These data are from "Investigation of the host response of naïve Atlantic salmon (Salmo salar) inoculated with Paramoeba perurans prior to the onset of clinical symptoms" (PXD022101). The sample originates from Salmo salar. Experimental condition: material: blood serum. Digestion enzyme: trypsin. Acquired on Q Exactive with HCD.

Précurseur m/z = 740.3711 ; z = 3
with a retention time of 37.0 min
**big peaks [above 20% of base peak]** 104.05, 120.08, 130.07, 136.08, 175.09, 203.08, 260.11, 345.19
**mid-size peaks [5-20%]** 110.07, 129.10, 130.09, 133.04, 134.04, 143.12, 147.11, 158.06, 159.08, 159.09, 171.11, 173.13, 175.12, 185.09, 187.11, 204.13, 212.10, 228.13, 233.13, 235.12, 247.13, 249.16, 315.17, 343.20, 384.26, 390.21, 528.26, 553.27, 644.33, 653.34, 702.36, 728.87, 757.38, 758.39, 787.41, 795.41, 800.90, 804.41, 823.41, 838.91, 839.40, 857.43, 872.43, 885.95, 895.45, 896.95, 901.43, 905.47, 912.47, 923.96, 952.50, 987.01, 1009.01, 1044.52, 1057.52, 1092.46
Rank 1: MAGLGLYGHYVRPHVGTYLD
Estimated probability: 99%
Modified residues: none
Monoisotopic mass: 2218.0993 Da
Mass error: -3.5 ppm
Bonds covered: 13 of 19
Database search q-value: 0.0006
Precursor neutral mass: 2218.091 Da
Termini: one end was not made by the enzyme
Peak annotations: 104.05 is Imm-M, 110.07 is Imm-H, 134.04 is y1, 136.08 is Imm-Y, 143.12 is internal GL-CO, 159.08 is internal GT, 171.11 is internal GL, 175.09 is a2, 203.08 is b2, 228.13 is internal GLG, 235.12 is internal PH, 247.13 is y2, 260.11 is b3, 728.87 is y12++, 757.38 is y13++, 838.91 is y14++, 839.40 is y14++ M+1, 895.45 is y15++, 896.95 is b17-NH3++, 901.43 is y8, 905.47 is b17++, 923.96 is y16++, 987.01 is b18++, 1009.01 is y18++, 1044.52 is y19++, 1057.52 is y9